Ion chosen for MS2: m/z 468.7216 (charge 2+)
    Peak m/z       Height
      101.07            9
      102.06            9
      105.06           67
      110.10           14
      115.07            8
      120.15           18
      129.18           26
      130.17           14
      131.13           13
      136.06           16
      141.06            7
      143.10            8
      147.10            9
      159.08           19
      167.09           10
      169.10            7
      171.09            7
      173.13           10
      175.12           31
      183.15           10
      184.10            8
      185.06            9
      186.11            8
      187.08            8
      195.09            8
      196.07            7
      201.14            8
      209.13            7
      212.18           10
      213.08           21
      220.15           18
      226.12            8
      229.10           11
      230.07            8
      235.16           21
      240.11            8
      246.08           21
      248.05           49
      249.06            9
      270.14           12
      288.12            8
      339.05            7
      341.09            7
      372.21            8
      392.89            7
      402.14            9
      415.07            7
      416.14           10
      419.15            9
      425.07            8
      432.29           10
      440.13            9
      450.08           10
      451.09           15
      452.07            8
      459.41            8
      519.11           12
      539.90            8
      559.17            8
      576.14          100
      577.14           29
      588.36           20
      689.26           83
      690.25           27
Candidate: SC(cam)IGSWAR
Probability: 99%
Explained intensity: 42% | Cleavages seen: 6 of 7
Peak identities:
- 159.08: imm(W)
- 175.12: y(1)
- 220.15: a(2)
- 229.10: y(2)-NH3
- 246.08: y(2)
- 248.05: b(2)
- 415.07: y(3)-NH3
- 432.29: y(3)
- 519.11: y(4)
- 576.14: y(5)
- 577.14: y(5) 13C
- 689.26: y(6)
- 690.25: y(6) 13C

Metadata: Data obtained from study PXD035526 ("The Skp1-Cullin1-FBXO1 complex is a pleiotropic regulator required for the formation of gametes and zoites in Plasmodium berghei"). Sample: Plasmodium berghei anka. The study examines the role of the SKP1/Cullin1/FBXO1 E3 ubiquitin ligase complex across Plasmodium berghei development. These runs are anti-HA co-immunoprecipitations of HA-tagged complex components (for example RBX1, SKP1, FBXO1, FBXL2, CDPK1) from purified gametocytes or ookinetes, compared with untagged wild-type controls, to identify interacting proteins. Experimental condition: strain: ANKA; extract: anti-HA co-immunoprecipitation. Fragment masses are of low resolution, good to about 0.5 m/z.